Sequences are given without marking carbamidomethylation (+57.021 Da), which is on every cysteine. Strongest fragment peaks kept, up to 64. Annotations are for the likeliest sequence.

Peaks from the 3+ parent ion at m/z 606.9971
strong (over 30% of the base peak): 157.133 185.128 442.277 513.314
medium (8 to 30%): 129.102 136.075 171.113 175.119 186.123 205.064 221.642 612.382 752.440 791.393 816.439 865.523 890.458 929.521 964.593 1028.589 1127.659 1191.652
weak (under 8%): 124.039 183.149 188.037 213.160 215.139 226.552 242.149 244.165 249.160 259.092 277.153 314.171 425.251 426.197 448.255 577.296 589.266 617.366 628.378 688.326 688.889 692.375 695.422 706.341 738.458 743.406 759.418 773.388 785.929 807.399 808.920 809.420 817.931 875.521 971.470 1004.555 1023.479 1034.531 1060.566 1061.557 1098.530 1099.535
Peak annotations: y1 +R at 175.119, y4 +PAV at 442.277, y4^2+ at 221.642, y5 +A at 513.314, y6 +V at 612.382, y7 +M[Oxidation] at 759.418, y8 +G at 816.439, y9 +I at 929.521, y10 +V at 1028.589, y11 +Y at 1191.652, y13^2+ +GK at 688.889, y15^2+ +EE at 817.931, b2 +AI at 185.128, b3 +E at 314.171, b7 at 791.393, b8 +V at 890.458, b10 +IG at 1060.566, y4-17 at 425.251, y7-64 at 695.422, y8-64 at 752.440, y9-64 at 865.523, y10-64 at 964.593, y11-64 at 1127.659, y15-64^2+ at 785.929, y15-18^2+ at 808.920, y15-17^2+ at 809.420, a2 at 157.133, IG internal at 171.113, GK internal at 186.123, GM[Oxidation] internal at 205.064, VI internal at 213.160, EE internal at 259.092, GKYV internal at 448.255, Imm-Y at 136.075
Possible identities:
1. AIEEGKYVIGM[Oxidation]VAPAVR (secure, 99%)
Mods: oxidation on M11 | Formula: C81H135N21O24S | Theoretical neutral mass: 1817.9710 Da | Precursor error: -0.8 ppm | Intensity explained: 77% | Bond coverage: 12 of 16 | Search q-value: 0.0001 | From protein: Hydrogenase, Fe-only (Ferpe_0862, H9UBT3) | Protein positions: 214-230 | Taxon: Fervidobacterium pennivorans

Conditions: Species of origin: Fervidobacterium pennivorans DSM 9078. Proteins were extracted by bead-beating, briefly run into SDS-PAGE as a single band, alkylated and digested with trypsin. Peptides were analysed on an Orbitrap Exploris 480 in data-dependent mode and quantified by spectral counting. Sample conditions: strain: DSM 9078; genome: CP003260. Protein digestion was performed with trypsin. Spectra were acquired on Orbitrap Exploris 480.